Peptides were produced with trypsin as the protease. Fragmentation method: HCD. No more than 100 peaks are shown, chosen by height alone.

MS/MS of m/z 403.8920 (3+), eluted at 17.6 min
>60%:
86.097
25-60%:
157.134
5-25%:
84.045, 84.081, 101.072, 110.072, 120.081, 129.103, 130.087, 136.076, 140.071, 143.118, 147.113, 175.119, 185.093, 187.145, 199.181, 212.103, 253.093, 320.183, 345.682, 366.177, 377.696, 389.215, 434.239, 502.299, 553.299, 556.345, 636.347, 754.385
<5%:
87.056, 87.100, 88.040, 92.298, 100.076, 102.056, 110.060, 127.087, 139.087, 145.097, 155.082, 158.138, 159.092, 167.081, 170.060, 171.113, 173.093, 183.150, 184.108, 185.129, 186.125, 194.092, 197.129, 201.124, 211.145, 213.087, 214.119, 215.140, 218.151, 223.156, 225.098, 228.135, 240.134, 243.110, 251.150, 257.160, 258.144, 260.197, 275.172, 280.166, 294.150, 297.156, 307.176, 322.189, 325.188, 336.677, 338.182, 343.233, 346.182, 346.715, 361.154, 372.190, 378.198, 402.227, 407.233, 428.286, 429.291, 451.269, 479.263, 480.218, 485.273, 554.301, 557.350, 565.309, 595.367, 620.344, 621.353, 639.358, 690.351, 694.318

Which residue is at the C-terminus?
K (lysine).

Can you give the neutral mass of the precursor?
1208.654 Da. Working: subtract the proton mass 1.00728 from the m/z, then multiply by 3.

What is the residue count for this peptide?
It contains 10 residues.

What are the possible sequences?
QTLIDHLNQK
Probability: 99%

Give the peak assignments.
84.05 is Imm-Q-NH3, 84.08 is Imm-K-NH3, 86.10 is Imm-L/I, 87.06 is Imm-N, 87.10 is Imm-L/I M+1, 88.04 is Imm-D, 101.07 is a1, 110.07 is Imm-H, 129.10 is y1-H2O, 130.09 is y1-NH3, 147.11 is y1, 187.15 is internal TL-CO, 197.13 is internal TL-H2O, 212.10 is b2-H2O, 213.09 is b2-NH3, 215.14 is internal TL, 223.16 is internal HL-CO, 225.10 is internal DH-CO, 228.14 is internal LN, 243.11 is internal NQ, 251.15 is internal HL, 253.09 is internal DH, 257.16 is y2-H2O, 258.14 is y2-NH3, 275.17 is y2, 320.18 is y5²⁺, 325.19 is b3-H2O, 345.68 is b6-H2O²⁺, 346.18 is b6-H2O²⁺ M+1, 366.18 is internal IDH, 372.19 is y3-NH3, 377.70 is y6²⁺, 378.20 is y6²⁺ M+1, 389.22 is y3, 402.23 is b7-H2O²⁺, 434.24 is y7²⁺, 479.26 is internal LIDH, 480.22 is internal DHLN, 485.27 is y4-NH3, 502.30 is y4, 553.30 is b5-H2O, 554.30 is b5-H2O M+1, 639.36 is y5, 754.39 is y6